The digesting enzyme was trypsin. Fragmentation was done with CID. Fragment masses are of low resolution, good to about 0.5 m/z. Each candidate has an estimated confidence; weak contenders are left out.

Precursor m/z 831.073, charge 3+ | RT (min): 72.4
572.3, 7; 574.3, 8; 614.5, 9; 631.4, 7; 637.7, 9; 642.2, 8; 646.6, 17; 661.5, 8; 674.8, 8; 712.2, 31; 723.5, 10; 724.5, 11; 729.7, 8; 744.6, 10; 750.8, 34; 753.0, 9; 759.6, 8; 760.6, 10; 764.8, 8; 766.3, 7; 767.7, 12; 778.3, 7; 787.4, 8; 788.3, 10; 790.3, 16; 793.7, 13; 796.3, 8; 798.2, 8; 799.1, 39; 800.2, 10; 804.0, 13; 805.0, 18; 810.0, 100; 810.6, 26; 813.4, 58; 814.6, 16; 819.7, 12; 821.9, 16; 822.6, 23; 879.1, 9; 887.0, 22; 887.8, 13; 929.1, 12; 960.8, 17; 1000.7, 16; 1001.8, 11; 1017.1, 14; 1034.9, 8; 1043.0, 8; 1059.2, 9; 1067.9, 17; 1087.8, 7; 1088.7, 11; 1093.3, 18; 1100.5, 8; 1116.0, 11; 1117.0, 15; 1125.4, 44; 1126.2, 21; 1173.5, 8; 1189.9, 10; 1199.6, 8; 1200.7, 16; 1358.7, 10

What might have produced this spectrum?
LEDTLM(+15.99)THQDEQQEKIELFK
Match probability: 0.99

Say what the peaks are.
y10++ 646.6
y14++ 887.0
y15++ 960.8
y16++ 1017.1
y17++ 1067.9
y17+++ 712.2
y18++ 1125.4
y18+++ 750.8
y19++ 1189.9
b5 572.3
b12++ 729.7
b17++ 1043.0
y5-H2O 631.4
b13++ or y19+++ 793.7